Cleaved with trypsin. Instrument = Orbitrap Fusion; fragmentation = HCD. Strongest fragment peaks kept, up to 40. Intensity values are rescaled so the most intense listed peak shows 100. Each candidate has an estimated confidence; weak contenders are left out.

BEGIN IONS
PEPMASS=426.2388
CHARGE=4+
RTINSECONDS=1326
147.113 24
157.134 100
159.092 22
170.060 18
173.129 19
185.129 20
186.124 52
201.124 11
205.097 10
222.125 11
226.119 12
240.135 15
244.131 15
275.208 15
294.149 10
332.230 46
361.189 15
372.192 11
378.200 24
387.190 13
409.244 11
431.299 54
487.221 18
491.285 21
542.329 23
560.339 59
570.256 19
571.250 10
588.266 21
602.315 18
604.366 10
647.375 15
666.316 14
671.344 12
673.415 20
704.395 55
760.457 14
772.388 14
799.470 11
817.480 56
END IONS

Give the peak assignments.
y1 +K = 147.113; y2 +K = 275.208; y3 +G = 332.230; y4 +V = 431.299; y5 +E = 560.339; y7 +SI = 760.457; y8 +G = 817.480; y8++ = 409.244; b2 +AI = 185.129; b6 = 671.344; b7 +T = 772.388; y5-H2O = 542.329; y8-H2O = 799.470; a2 = 157.134; internal-SI-CO = 173.129; internal-GK = 186.124; internal-SI = 201.124; internal-DK = 244.131; internal-DTIG = 387.190

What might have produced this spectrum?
{"AIDKQDTIGSIEVGKK": "99%"}